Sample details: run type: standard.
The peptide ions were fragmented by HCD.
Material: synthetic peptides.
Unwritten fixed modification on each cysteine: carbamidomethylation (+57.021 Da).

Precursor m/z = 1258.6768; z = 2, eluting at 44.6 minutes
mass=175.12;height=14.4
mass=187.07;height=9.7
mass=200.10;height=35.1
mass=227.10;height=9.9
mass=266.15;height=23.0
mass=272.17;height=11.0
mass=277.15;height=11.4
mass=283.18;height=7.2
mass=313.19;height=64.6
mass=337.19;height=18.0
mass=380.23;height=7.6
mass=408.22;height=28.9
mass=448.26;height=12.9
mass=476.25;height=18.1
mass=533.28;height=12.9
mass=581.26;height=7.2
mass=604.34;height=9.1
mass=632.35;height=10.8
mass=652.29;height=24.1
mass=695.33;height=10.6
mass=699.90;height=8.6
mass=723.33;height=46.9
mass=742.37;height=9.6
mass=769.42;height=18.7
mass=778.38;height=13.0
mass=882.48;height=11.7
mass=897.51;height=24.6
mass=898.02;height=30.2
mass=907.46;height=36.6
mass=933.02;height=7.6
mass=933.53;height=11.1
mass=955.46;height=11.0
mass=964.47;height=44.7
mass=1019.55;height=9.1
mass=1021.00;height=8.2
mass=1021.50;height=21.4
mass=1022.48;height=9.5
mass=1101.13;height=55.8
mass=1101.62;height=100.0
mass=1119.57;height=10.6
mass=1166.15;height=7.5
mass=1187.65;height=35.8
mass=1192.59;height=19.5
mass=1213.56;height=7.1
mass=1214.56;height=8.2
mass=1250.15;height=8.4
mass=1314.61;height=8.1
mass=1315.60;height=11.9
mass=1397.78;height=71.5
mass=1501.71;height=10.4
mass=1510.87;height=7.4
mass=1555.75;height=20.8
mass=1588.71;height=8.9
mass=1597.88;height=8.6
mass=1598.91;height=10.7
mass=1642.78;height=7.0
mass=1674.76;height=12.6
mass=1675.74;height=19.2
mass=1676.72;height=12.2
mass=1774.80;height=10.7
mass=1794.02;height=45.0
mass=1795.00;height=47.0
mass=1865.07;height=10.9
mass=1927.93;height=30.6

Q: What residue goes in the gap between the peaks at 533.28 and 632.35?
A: The two peaks differ by 99.07; this matches valine (V), residue mass 99.07.

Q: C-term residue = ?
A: R = arginine.

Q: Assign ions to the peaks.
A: y1 +R at 175.12, y2 +P at 272.17, y4 +FN at 533.28, y5 +V at 632.35, y6 +H at 769.42, y7 +L at 882.48, y8 +H at 1019.55, y10 +PA at 1187.65, y12 +PL at 1397.78, y13 +L at 1510.87, y14 +S at 1597.88, y16 +PV at 1794.02, y16++ at 897.51, y17 +A at 1865.07, y17++ at 933.02, y21++ at 1101.13, b2 +GE at 187.07, b6 at 581.26, b7 +A at 652.29, b8 +A at 723.33, b12 at 1119.57, a8 at 695.33, parent-NH3++ at 1250.15, int PPA at 266.15, int PPAA at 337.19, int PPAAA at 408.22, y16++ M+1 at 898.02, y21++ M+1 at 1101.62

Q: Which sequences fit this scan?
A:
  GEEPPAAAPVSLPLPAHLHVFNPR, confident